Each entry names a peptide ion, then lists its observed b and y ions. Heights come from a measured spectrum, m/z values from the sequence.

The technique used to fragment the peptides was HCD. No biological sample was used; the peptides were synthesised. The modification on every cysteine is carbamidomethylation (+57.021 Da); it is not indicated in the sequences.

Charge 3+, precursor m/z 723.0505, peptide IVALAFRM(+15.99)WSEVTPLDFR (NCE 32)
<peaks>
- 175.1190 | 9 y1
- 213.1598 | 57 b2
- 284.1969 | 35 b3
- 322.1874 | 100 y2
- 324.1792 | 14 y5(2+)
- 374.7030 | 5 y6(2+)
- 397.2809 | 2 b4
- 437.2143 | 5 y3
- 468.3181 | 1 b5
- 550.2984 | 4 y4
- 552.8048 | 1 b9(2+)
- 596.3208 | 1 b10(2+)
- 625.3142 | 1 y10(2+)
- 647.3511 | 49 y5
- 660.8421 | 2 b11(2+)
- 748.3988 | 28 y6
- 760.9001 | 1 b13(2+)
- 771.4875 | 1 b7
- 776.8824 | 3 y12(2+)
- 847.4672 | 18 y7
- 850.4167 | 12 y13(2+)
- 885.9352 | 22 y14(2+)
- 918.5229 | 3 b8
- 942.4773 | 15 y15(2+)
- 976.5098 | 10 y8
- 977.9958 | 66 y16(2+)
- 1027.5300 | 7 y17(2+)
- 1063.5419 | 7 y9
- 1104.6023 | 3 b9
- 1191.6343 | 3 b10
- 1249.6212 | 2 y10
- 1320.6769 | 7 b11
- 1419.7454 | 1 b12
- 1520.7930 | 2 b13
</peaks>

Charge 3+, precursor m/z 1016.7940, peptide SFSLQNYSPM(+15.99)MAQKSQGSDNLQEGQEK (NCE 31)
<peaks>
- 147.1128 | 15 y1
- 235.1077 | 87 b2
- 322.1397 | 100 b3
- 461.2354 | 75 y4
- 590.2780 | 55 y5
- 718.3366 | 48 y6
- 945.4636 | 32 y8
- 1061.4806 | 96 y19(2+)
- 1104.9966 | 98 y20(2+)
- 1186.5283 | 43 y21(2+)
- 1204.5441 | 63 y11
- 1243.5498 | 43 y22(2+)
- 1332.6027 | 25 y12
- 1419.6346 | 52 y13
</peaks>

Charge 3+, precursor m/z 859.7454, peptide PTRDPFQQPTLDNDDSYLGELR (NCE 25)
<peaks>
- 175.1190 | 17 y1
- 199.1077 | 7 b2
- 288.2030 | 25 y2
- 294.1792 | 9 y5(2+)
- 421.7114 | 19 b7(2+)
- 470.2358 | 21 b4
- 474.2671 | 31 y4
- 485.7407 | 75 b8(2+)
- 584.7909 | 17 b10(2+)
- 587.3511 | 22 y5
- 641.3329 | 14 b11(2+)
- 698.8464 | 24 b12(2+)
- 714.3569 | 27 b6
- 750.4145 | 18 y6
- 755.8546 | 10 y13(2+)
- 755.8679 | 10 b13(2+)
- 804.3810 | 80 y14(2+)
- 813.3813 | 12 b14(2+)
- 837.4465 | 33 y7
- 842.4155 | 70 b7
- 914.4108 | 11 b16(2+)
- 952.4734 | 19 y8
- 970.4741 | 100 b8
- 1067.5004 | 19 y9
- 1067.5269 | 19 b9
- 1168.5746 | 17 b10
- 1181.5433 | 35 y10
- 1296.5702 | 49 y11
- 1409.6543 | 23 y12
- 1607.7548 | 33 y14
</peaks>

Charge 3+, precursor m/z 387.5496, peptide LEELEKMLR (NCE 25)
<peaks>
- 175.1190 | 43 y1
- 243.1339 | 38 b2
- 274.1729 | 5 y4(2+)
- 288.2030 | 44 y2
- 372.1765 | 5 b3
- 395.2362 | 23 y6(2+)
- 419.2435 | 20 y3
- 459.7575 | 44 y7(2+)
- 524.2788 | 100 y8(2+)
- 547.3384 | 21 y4
- 676.3810 | 18 y5
- 789.4651 | 9 y6
</peaks>

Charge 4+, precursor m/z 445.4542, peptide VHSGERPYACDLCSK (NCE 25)
<peaks>
- 147.1128 | 16 y1
- 234.1448 | 23 y2
- 237.1346 | 48 b2
- 324.1666 | 5 b3
- 333.6695 | 4 b6(2+)
- 382.1959 | 4 b7(2+)
- 394.1755 | 100 y3
- 463.7276 | 59 b8(2+)
- 499.2462 | 93 b9(2+)
- 507.2596 | 49 y4
- 579.2615 | 25 b10(2+)
- 622.2865 | 65 y5
- 636.7750 | 95 b11(2+)
- 693.3170 | 6 b12(2+)
- 782.3171 | 6 y6
</peaks>

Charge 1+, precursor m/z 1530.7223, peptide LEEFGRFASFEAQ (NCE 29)
<peaks>
- 372.1765 | 5 b3
- 732.3675 | 28 b6
- 879.4359 | 7 b7
- 950.4730 | 11 b8
- 1012.4847 | 12 y9
- 1037.5051 | 10 b9
- 1159.5531 | 71 y10
- 1288.5957 | 71 y11
- 1313.6161 | 100 b11
- 1384.6532 | 42 b12
</peaks>